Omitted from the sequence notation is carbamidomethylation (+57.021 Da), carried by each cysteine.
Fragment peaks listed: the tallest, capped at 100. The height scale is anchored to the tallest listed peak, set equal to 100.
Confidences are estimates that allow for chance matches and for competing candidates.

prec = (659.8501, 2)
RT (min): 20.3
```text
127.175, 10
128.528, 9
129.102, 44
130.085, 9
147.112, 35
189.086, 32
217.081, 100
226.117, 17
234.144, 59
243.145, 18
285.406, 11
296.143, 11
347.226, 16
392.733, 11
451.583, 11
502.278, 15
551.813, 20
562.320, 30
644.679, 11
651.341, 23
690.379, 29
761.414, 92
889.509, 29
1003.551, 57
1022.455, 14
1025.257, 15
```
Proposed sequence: SEVNKAQSQLSK (confident, 99%)
Modifications: none
Precursor error: -2.4 ppm
Cleavages seen: 9 of 11
Precursor neutral mass: 1317.686 Da
Order not shown by the fragments: S1-E2, S8-Q9
Assigned peaks:
ion	m/z
b2	217.081
y7	761.414
y2	234.144
y9	1003.551
y1-H2O	129.102
y1	147.112
a2	189.086
y5	562.320
y8	889.509
y6	690.379
prec-NH3 2+	651.341
y10 2+	551.813
int NK	243.145
y3	347.226
y9 2+	502.278
y1-NH3	130.085

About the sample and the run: Material from Flavobacterium johnsoniae UW101 was analysed. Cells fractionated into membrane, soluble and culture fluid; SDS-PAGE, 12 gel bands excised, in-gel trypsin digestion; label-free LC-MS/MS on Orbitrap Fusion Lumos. Sample details: strain: UW101; extract: SDS-PAGE gel bands, trypsin digest. Digestion was done with trypsin. Spectra were acquired on Orbitrap Fusion Lumos.